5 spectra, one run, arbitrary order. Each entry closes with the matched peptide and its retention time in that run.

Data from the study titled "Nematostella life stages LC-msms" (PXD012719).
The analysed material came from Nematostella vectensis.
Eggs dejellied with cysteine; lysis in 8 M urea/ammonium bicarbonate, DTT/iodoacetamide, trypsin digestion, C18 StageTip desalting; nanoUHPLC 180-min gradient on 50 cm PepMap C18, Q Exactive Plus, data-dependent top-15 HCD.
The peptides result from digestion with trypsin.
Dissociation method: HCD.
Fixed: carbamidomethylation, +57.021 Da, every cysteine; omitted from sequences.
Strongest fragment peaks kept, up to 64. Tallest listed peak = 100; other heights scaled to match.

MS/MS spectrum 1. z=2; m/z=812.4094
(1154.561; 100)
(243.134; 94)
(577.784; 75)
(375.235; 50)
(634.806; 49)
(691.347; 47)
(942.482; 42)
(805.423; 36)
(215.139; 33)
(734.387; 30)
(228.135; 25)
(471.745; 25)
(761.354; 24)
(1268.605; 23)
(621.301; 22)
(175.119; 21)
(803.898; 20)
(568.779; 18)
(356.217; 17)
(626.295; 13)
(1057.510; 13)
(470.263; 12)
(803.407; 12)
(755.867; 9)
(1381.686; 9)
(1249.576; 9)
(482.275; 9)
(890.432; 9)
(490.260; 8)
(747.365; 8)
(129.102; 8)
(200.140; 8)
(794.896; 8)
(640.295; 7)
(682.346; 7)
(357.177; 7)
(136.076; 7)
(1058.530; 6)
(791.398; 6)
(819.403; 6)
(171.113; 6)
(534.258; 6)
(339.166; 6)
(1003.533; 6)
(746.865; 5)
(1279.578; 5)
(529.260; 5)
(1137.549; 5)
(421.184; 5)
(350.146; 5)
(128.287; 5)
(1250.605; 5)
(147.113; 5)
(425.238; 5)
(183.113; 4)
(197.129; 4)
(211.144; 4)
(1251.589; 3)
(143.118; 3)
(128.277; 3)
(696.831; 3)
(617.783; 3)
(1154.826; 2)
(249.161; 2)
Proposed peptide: LEINPDHAIMDSLR [99%]
Assigned peaks:
* 175.12 = y1
* 200.14 = int. IN-CO
* 215.14 = a2
* 228.14 = int. IN
* 243.13 = b2
* 339.17 = int. EIN-H2O
* 350.15 = int. PDH
* 356.22 = b3
* 357.18 = int. EIN
* 375.24 = y3
* 421.18 = int. PDHA
* 470.26 = b4
* 471.75 = y8(2+)
* 490.26 = y4
* 529.26 = y9(2+)
* 568.78 = y10-H2O(2+)
* 577.78 = y10(2+)
* 621.30 = y5
* 626.30 = y11-NH3(2+)
* 634.81 = y11(2+)
* 682.35 = b6
* 691.35 = y12(2+)
* 734.39 = y6
* 746.87 = y13-H2O(2+)
* 747.37 = y13-H2O(2+)+i
* 755.87 = y13(2+)
* 803.41 = precursor-H2O(2+)
* 803.90 = precursor-NH3(2+)
* 805.42 = y7
* 819.40 = b7
* 890.43 = b8
* 942.48 = y8
* 1057.51 = y9
* 1154.56 = y10
* 1249.58 = b11
* 1250.61 = y11-H2O
* 1268.61 = y11
* 1381.69 = y12
Elution time: 89.8 minutes

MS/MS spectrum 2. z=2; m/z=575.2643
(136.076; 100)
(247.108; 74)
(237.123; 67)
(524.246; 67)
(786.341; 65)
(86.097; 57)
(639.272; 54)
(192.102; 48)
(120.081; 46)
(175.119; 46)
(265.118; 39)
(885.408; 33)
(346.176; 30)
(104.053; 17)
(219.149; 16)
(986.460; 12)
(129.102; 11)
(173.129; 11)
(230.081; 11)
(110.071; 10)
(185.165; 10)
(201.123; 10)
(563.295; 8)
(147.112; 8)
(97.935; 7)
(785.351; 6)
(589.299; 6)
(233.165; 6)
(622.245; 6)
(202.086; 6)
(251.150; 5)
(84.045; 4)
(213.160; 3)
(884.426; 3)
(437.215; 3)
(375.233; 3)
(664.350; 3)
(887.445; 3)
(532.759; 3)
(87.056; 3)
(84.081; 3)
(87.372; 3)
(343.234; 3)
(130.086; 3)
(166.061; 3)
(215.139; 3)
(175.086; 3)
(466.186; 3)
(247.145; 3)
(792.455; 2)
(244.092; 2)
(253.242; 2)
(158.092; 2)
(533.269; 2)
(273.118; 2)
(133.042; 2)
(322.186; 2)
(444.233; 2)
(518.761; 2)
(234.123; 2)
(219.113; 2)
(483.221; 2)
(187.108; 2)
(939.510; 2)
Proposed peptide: YTVFN(deam)SFDR [99%]
Assigned peaks:
* 120.08 = imm. F
* 136.08 = imm. Y
* 158.09 = y1-NH3
* 173.13 = int. TV-CO
* 175.12 = y1
* 201.12 = int. TV
* 219.15 = int. VF-CO
* 237.12 = a2
* 247.11 = b2-H2O
* 247.15 = int. VF
* 265.12 = b2
* 273.12 = y2-NH3
* 346.18 = b3-H2O
* 437.22 = y3
* 524.25 = y4
* 622.25 = y5-NH3
* 639.27 = y5
* 786.34 = y6
* 885.41 = y7
* 986.46 = y8
Elution time: 83.4 minutes

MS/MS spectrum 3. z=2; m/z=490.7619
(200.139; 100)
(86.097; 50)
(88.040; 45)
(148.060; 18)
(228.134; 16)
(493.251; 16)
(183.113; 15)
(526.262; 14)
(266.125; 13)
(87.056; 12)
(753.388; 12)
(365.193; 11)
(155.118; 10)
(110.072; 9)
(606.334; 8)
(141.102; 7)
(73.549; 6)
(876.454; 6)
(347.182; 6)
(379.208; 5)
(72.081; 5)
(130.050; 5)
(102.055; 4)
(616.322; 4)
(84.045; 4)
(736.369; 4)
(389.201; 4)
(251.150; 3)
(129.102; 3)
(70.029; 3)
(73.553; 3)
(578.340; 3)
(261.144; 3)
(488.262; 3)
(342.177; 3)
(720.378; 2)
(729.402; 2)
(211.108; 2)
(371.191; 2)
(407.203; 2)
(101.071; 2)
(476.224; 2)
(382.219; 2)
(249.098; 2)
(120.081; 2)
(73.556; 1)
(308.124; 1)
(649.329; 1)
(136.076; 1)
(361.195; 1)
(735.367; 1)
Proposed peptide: NINIHQLE [99%]
Assigned peaks:
* 84.05 = imm. E-H2O
* 86.10 = imm. L/I
* 87.06 = a1
* 101.07 = imm. Q
* 102.06 = imm. E
* 110.07 = imm. H
* 130.05 = y1-H2O
* 148.06 = y1
* 200.14 = a2
* 211.11 = b2-NH3
* 228.13 = b2
* 251.15 = int. IH
* 261.14 = y2
* 266.13 = int. HQ
* 342.18 = b3
* 365.19 = int. NIH
* 371.19 = y3-H2O
* 379.21 = int. IHQ
* 389.20 = y3
* 493.25 = int. NIHQ
* 526.26 = y4
* 720.38 = b6
* 736.37 = y6-NH3
* 753.39 = y6
Elution time: 63.9 minutes

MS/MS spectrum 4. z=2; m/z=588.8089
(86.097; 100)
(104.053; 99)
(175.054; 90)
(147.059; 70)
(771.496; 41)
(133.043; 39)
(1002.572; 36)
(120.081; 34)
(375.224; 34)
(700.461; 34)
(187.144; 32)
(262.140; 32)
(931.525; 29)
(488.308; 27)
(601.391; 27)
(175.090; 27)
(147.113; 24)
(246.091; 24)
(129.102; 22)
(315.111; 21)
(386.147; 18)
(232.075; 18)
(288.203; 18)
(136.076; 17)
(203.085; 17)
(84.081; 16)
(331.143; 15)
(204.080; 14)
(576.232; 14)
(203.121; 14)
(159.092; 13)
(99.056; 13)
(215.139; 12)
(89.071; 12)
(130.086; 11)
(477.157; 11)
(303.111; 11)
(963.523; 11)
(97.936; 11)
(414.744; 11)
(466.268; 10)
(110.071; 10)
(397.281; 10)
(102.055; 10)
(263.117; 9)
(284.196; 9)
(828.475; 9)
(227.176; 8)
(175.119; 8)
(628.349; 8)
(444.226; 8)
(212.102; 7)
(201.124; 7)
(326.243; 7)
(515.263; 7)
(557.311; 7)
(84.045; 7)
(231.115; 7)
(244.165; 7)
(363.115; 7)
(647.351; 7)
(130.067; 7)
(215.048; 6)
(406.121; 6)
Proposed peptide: (carb)-MACAVLLLDK [90%]
Assigned peaks:
* 84.08 = imm. K-NH3
* 86.10 = imm. L/I
* 104.05 = imm. M
* 129.10 = y1-H2O
* 130.09 = y1-NH3
* 133.04 = imm. C(cam)
* 147.06 = a1
* 147.11 = y1
* 175.05 = b1
* 204.08 = int. AC-CO
* 227.18 = int. LL
* 232.08 = int. AC
* 246.09 = b2
* 262.14 = y2
* 284.20 = int. AVL
* 303.11 = int. ACA
* 326.24 = int. VLL
* 331.14 = int. CAV
* 375.22 = y3
* 397.28 = int. AVLL
* 406.12 = b3
* 444.23 = int. CAVL
* 466.27 = y8(2+)
* 477.16 = b4
* 488.31 = y4
* 576.23 = b5
* 601.39 = y5
* 700.46 = y6
* 771.50 = y7
* 931.53 = y8
* 1002.57 = y9
Elution time: 133.1 minutes

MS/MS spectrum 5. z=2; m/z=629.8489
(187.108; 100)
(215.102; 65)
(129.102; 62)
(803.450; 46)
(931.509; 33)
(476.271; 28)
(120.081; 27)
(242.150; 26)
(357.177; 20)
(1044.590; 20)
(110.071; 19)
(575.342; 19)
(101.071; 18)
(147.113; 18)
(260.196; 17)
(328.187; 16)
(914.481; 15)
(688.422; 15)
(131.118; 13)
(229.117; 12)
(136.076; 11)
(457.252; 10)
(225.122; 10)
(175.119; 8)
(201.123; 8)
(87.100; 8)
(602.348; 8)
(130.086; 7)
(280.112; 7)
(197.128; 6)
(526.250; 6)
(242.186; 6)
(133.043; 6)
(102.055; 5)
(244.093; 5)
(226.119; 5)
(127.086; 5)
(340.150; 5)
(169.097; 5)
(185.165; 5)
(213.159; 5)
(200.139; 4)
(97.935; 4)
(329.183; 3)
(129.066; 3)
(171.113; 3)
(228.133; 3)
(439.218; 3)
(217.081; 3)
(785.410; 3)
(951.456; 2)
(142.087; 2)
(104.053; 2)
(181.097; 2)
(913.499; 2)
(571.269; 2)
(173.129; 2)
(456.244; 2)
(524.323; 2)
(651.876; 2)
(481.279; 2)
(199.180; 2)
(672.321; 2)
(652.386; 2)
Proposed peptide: DVIQDIVSEIK [99%]
Assigned peaks:
* 101.07 = imm. Q
* 102.06 = imm. E
* 129.10 = y1-H2O
* 130.09 = y1-NH3
* 147.11 = y1
* 185.17 = int. VI-CO
* 187.11 = a2
* 201.12 = int. DI-CO
* 213.16 = int. VI
* 215.10 = b2
* 217.08 = int. SE
* 229.12 = int. DI
* 242.15 = int. IQ
* 242.19 = y2-H2O
* 244.09 = int. QD
* 260.20 = y2
* 328.19 = b3
* 357.18 = int. IQD
* 439.22 = b4-NH3
* 456.24 = b4
* 457.25 = y8-H2O(2+)
* 476.27 = y4
* 571.27 = b5
* 575.34 = y5
* 688.42 = y6
* 803.45 = y7
* 913.50 = y8-H2O
* 914.48 = y8-NH3
* 931.51 = y8
* 1044.59 = y9
Elution time: 129.9 minutes